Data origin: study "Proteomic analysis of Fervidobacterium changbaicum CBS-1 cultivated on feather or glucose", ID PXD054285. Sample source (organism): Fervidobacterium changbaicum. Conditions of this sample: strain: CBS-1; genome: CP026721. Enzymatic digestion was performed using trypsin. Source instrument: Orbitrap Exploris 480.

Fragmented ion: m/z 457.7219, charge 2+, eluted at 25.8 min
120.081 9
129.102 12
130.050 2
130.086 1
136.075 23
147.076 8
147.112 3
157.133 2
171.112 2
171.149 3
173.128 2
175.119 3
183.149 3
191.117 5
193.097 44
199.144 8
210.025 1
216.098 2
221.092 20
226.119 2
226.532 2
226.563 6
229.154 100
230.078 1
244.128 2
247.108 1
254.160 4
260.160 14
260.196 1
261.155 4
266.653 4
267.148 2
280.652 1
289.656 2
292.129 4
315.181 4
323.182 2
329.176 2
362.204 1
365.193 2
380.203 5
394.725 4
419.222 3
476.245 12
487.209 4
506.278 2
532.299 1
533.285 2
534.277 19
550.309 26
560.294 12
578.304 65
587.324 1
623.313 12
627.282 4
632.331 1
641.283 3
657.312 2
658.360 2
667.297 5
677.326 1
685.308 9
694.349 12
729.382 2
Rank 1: GYAFGGTNK, probability 0.99
Mods: none | Theoretical neutral mass: 913.4294 Da | Error: -0.1 ppm | Backbone bonds with an ion: 7 of 8 | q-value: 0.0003 | From protein: ABC transporter permease (CBS1_04830, A0ABX5QRX3) | Location: 472-480 | Taxon: Fervidobacterium changbaicum | Peptide ends: one end was not made by the enzyme | Stretches of unproven order: G1-Y2
Matched peaks: 147.112 is y1, 261.155 is y2, 362.204 is y3, 419.222 is y4, 476.245 is y5, 623.313 is y6, 694.349 is y7, 221.092 is b2, 292.129 is b3, 129.102 is y1-H2O, 130.086 is y1-NH3, 244.128 is y2-NH3, 677.326 is y7-NH3, 193.097 is a2, 216.098 is int(GGT), 120.081 is F immonium, 136.075 is Y immonium